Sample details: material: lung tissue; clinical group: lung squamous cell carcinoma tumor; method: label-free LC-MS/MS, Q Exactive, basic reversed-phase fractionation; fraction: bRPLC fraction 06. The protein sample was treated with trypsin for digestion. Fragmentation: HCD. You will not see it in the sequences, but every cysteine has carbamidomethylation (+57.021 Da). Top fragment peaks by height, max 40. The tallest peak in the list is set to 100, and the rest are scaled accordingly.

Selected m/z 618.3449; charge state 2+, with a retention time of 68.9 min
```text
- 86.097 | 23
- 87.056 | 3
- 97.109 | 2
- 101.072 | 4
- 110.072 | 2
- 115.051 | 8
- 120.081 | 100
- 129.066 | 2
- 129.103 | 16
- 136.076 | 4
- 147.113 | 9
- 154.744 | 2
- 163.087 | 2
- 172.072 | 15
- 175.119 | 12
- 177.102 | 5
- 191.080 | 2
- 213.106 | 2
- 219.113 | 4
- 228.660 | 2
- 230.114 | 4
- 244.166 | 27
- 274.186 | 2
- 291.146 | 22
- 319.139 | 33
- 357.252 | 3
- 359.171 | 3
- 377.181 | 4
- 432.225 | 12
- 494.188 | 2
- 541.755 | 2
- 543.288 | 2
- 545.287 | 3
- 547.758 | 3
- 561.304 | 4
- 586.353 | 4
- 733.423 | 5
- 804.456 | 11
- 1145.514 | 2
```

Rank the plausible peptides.
[Carbamyl]-AGFLAFTQLPK - very high

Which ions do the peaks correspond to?
y1 147.113
y2 244.166
y3 357.252
y5 586.353
y6 733.423
y7 804.456
b1 115.051
b2 172.072
b3 319.139
b4 432.225
y1-H2O 129.103
a1 87.056
a3 291.146
internal AF 219.113
internal TQ 230.114
internal FTQ-H2O 359.171
internal FTQ 377.181
immonium L/I 86.097
immonium Q 101.072
immonium F 120.081